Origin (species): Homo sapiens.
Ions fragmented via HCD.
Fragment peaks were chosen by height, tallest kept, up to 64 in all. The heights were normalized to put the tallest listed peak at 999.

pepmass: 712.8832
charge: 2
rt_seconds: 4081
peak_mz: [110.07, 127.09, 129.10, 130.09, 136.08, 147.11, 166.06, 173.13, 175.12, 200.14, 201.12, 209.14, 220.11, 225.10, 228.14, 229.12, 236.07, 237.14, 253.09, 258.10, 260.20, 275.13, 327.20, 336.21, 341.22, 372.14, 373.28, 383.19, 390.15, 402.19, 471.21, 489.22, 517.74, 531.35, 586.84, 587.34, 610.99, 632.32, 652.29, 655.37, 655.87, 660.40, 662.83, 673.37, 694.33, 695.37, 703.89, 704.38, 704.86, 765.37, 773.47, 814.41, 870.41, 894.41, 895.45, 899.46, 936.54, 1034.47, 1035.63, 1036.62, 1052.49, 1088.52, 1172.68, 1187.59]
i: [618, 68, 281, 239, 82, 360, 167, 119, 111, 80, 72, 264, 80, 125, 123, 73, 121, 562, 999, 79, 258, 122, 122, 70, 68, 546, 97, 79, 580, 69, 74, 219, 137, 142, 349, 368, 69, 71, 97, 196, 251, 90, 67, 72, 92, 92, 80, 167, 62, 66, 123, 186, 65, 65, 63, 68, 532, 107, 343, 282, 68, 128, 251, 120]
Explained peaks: immonium H at 110.07 | y1-H2O at 129.10 | y1-NH3 at 130.09 | immonium Y at 136.08 | y1 at 147.11 | int. HV-CO at 209.14 | a2 at 225.10 | int. HV at 237.14 | b2 at 253.09 | y2 at 260.20 | int. HH at 275.13 | b3-H2O at 372.14 | y3 at 373.28 | b6++ at 383.19 | b3 at 390.15 | b4-H2O at 471.21 | b4 at 489.22 | b9-H2O++ at 517.74 | y5 at 531.35 | y10++ at 586.84 | y10++ 13C at 587.34 | b5 at 652.29 | y11++ at 655.37 | y11++ 13C at 655.87 | y6 at 660.40 | b6 at 765.37 | y7 at 773.47 | b7 at 894.41 | y8 at 936.54 | b9-H2O at 1034.47 | b9 at 1052.49 | y10 at 1172.68
Peptide: DHHVYLEGTLLK
Assignment confidence: secure, 99%
Modified residues: none
Formula: C65H101N17O19
Error: +4.1 ppm
Share of listed intensity explained: 71%
Bond coverage: 10 of 11
Order not shown by the fragments: G8-T9